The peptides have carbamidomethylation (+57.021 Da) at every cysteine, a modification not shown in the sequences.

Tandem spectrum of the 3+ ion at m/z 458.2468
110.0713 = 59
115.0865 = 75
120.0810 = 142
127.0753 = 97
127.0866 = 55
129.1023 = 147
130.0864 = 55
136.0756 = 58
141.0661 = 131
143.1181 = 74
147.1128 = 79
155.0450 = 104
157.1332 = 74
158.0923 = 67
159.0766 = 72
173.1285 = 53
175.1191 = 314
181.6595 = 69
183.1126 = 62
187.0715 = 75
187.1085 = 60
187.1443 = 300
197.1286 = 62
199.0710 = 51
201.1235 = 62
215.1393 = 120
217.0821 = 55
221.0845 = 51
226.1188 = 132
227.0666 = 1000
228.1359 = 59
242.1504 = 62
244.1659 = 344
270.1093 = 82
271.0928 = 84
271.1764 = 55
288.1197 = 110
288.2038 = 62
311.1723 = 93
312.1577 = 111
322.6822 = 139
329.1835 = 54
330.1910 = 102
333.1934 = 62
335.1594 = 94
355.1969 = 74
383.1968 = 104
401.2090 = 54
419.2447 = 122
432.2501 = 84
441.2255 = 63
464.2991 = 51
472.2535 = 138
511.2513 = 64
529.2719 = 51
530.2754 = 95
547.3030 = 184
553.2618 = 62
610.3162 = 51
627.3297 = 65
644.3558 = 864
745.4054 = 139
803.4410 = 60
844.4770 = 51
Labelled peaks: 158.0923 y1-NH3; 159.0766 a2; 175.1191 y1; 187.0715 b2; 270.1093 b3-H2O; 271.1764 y2-NH3; 288.1197 b3; 288.2038 y2; 311.1723 QVT-H2O internal; 322.6822 y5 2+; 329.1835 QVT internal; 383.1968 b4-H2O; 419.2447 y3; 511.2513 b5-H2O; 530.2754 y4-NH3; 547.3030 y4; 610.3162 b6-H2O; 627.3297 y5-NH3; 644.3558 y5; 745.4054 y6; 844.4770 y7
Shortlist:
1. ADTIQVTPQMLR (prob. 99%)
Modifications: none; Chemical formula: C58H101N17O19S; Matched intensity: 37%; Protein match: ESAT-6-like protein EsxD (esxD, O05453); Protein positions: 2-13; Organism: Mycobacterium tuberculosis

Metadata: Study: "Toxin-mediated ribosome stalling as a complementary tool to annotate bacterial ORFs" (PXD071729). In terms of species, the sample is from Mycobacterium tuberculosis H37Rv. Proteins were cut into peptides with trypsin. For these measurements the instrument was Orbitrap Eclipse.